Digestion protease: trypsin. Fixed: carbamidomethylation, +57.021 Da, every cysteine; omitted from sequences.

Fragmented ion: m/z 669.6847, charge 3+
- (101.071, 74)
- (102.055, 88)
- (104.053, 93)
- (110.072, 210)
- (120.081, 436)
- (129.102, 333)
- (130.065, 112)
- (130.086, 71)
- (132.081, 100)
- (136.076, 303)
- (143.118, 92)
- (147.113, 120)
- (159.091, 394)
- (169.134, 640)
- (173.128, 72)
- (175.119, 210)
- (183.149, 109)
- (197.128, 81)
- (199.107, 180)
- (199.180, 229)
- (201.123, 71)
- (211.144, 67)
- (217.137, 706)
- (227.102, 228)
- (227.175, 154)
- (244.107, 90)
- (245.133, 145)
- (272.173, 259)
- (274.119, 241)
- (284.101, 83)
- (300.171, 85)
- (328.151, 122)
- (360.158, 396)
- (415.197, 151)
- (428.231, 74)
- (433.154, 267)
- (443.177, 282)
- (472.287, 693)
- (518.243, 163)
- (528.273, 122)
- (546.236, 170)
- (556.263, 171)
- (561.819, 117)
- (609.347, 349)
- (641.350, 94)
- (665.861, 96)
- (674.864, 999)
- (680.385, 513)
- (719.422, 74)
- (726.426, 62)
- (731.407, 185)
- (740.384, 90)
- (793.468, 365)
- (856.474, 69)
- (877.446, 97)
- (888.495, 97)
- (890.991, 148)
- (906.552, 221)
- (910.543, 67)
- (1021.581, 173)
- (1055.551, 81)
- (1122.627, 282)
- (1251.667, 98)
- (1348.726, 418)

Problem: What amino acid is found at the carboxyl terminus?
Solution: Arginine (R)

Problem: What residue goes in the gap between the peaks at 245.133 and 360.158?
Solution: The separation is 115.025, consistent with aspartate (D) at residue mass 115.027.

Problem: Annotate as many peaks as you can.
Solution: 175.12 y1; 472.29 y4; 609.35 y5; 680.39 y6; 793.47 y7; 906.55 y8; 1021.58 y9; 1122.63 y10; 561.82 y10++; 1251.67 y11; 1348.73 y12; 674.86 y12++; 731.41 y13++; 245.13 b2; 360.16 b3; 546.24 b4; 665.86 y12-H2O++; 217.14 a2; 518.24 a4; 173.13 internal SI-CO; 183.15 internal LP-CO; 199.11 internal PQ[Deamidated]-CO; 199.18 internal LL-CO; 201.12 internal SI; 211.14 internal LP; 227.10 internal PQ[Deamidated]; 227.18 internal LL; 300.17 internal WL; 328.15 internal PQ[Deamidated]T; 415.20 internal DWL; 433.15 internal MDW; 443.18 internal PQ[Deamidated]TD; 556.26 internal PQ[Deamidated]TDL; 104.05 imm M; 110.07 imm H; 159.09 imm W

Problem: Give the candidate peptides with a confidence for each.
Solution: IMDWLPQ[Deamidated]TDLLAHPSIR (99%)

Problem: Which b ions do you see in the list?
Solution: b2, b3 and b4.

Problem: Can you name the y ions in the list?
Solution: y1, y4, y5, y6, y7, y8, y9, y10, y11, y12 and y13.